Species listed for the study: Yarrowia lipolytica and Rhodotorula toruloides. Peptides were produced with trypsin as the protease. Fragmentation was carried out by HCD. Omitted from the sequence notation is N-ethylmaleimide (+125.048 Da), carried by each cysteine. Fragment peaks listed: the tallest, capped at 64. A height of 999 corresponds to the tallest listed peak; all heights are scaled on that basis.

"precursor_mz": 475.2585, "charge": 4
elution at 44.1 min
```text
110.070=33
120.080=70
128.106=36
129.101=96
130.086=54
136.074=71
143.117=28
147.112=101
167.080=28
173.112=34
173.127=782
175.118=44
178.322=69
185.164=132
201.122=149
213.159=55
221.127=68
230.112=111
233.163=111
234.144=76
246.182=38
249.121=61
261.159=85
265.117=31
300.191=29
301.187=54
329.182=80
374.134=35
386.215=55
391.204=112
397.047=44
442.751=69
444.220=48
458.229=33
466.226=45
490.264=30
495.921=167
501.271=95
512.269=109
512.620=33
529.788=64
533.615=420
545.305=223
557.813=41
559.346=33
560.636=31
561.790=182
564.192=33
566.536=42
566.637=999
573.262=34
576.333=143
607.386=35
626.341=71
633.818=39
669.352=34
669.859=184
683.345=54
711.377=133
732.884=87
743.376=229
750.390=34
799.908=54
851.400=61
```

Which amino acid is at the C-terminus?
Residue: lysine (K).

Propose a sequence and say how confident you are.
SIVLM[Oxidation]SHLGRPN[Deamidated]GSVVSK
How sure: 0.95

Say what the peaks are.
[(566.637, "y16+++"), (173.127, "a2"), (533.615, "y15+++"), (743.376, "y14++"), (669.859, "y13++"), (495.921, "y14+++"), (201.122, "b2"), (576.333, "y6"), (711.377, "y14-CH4SO++"), (185.164, "internal-IV-CO"), (147.112, "y1"), (129.101, "y1-H2O"), (501.271, "y10++"), (234.144, "y2"), (626.341, "y12++"), (213.159, "internal-IV"), (130.086, "y1-NH3"), (557.813, "y11++"), (110.070, "Imm-H"), (300.191, "b3")]